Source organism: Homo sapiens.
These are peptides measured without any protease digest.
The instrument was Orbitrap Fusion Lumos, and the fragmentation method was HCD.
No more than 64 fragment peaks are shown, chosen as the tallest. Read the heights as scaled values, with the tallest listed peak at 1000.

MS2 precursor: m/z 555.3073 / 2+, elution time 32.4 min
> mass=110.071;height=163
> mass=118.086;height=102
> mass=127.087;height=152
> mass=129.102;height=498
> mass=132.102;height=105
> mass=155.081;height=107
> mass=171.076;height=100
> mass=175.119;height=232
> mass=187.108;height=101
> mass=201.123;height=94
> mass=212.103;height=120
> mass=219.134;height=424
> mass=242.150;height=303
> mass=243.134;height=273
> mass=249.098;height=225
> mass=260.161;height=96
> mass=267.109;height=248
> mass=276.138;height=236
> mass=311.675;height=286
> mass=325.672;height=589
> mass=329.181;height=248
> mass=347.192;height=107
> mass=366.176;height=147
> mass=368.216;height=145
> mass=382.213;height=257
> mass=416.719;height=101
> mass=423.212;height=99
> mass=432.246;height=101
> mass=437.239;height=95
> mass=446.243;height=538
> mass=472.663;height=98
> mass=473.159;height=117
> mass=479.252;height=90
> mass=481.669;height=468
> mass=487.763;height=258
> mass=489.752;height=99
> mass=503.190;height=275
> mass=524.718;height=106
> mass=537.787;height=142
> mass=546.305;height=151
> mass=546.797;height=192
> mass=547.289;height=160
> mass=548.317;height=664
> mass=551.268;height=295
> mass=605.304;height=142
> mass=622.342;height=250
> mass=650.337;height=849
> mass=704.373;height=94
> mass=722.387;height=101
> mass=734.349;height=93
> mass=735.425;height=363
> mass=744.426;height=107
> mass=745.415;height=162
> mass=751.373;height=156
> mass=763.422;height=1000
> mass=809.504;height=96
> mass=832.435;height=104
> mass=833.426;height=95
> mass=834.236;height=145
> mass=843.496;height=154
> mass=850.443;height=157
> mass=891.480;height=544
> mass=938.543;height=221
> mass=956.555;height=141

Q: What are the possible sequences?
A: ERHQVIQTV, high

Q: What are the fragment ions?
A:
b6: 763.422
b5: 650.337
b5^2+: 325.672
b7: 891.480
b7^2+: 446.243
y2: 219.134
a6: 735.425
int IQ: 242.150
b4: 551.268
b8-18^2+: 487.763
b6^2+: 382.213
a5: 622.342
y3-18: 329.181
b4^2+: 276.138
precursor-17^2+: 546.797
imm. H: 110.071
b6-18: 745.415
precursor-18^2+: 546.305
y3: 347.192
y1: 118.086
b3: 423.212
b7-18^2+: 437.239
y2-18: 201.123

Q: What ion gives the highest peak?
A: The peak at m/z 763.422 comes from b6, that is, the first 6 residues (ERHQVI), charge 1+.

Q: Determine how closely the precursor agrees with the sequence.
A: With a calculated m/z of 555.3067, the error comes to +1.0 ppm.

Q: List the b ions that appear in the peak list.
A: b3, b4, b5, b6 and b7.